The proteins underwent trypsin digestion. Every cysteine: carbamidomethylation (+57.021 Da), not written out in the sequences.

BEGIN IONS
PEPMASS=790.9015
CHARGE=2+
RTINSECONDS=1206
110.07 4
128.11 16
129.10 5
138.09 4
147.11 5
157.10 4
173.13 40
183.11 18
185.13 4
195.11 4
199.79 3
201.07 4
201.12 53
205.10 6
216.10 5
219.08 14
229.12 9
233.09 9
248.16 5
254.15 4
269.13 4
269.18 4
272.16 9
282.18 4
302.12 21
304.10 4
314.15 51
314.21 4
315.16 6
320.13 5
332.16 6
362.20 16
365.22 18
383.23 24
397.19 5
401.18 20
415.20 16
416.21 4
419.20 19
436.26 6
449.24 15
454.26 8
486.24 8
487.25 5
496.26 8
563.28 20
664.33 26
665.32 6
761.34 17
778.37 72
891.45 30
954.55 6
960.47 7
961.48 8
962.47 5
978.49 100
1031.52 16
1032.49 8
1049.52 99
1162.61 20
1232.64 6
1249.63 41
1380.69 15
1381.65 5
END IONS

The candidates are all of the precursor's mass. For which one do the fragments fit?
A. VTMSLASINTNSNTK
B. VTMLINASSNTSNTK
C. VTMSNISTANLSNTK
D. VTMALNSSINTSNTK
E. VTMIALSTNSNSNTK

A
b and y ion matches: 16 for A, 10 for B, 10 for C, 10 for D and 9 for E.

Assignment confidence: 0.99
Peak labels: 978.49: y9 | 1049.52: y10 | 778.37: y7 | 201.12: b2 | 314.15: b3-H2O | 1249.63: y12 | 173.13: a2 | 891.45: y8 | 664.33: y6 | 302.12: internal TMS-H2O | 1162.61: y11 | 563.28: y5 | 401.18: b4-H2O | 419.20: b4 | 183.11: b2-H2O | 761.34: y7-NH3 | 362.20: y3 | 1031.52: y10-H2O | 1380.69: y13 | 449.24: y4 | 219.08: internal MS | 233.09: internal TM | 272.16: internal SLA | 1032.49: y10-NH3 | 961.48: y9-H2O iso1 | 960.47: y9-H2O | 205.10: internal TM-CO | 332.16: b3 | 248.16: y2 | 320.13: internal TMS | 147.11: y1 | 129.10: y1-H2O | 216.10: internal NT | 254.15: internal SLA-H2O | 185.13: internal LA | 201.07: internal MS-H2O